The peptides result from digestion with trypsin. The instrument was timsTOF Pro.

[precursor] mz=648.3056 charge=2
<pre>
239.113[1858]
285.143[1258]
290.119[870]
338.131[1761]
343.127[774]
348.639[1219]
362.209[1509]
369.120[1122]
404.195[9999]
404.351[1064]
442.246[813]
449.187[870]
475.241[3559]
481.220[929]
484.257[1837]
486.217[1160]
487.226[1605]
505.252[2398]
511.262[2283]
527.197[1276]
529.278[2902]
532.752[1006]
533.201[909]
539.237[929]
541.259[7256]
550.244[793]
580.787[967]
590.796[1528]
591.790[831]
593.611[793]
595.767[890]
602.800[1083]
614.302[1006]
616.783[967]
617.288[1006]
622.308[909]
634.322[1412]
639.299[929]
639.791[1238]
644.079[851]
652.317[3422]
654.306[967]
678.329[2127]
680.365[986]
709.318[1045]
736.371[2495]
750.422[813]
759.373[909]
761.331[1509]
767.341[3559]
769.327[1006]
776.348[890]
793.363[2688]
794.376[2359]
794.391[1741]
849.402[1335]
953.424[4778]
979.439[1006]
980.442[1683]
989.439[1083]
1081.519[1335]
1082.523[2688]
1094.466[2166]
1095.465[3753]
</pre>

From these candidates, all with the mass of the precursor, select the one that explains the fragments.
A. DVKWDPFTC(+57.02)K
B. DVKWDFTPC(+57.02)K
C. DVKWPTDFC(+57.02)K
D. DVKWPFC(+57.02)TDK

Option: B; peptide: DVKWDFTPC(+57.02)K. Matched ions (b and y): 7 for A, 9 for B, 6 for C and 6 for D.

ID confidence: 99%
Identified fragments: y3 at 404.195; y4 at 505.252; y5 at 652.317; y6 at 767.341; y7 at 953.424; y8 at 1081.519; y8^2+ at 541.259; y9^2+ at 590.796; b4 at 529.278; y2-NH3 at 290.119; y4-H2O at 487.226; y8-NH3^2+ at 532.752; b4-H2O at 511.262; precursor-H2O^2+ at 639.299; precursor-NH3^2+ at 639.791; WDF internal at 449.187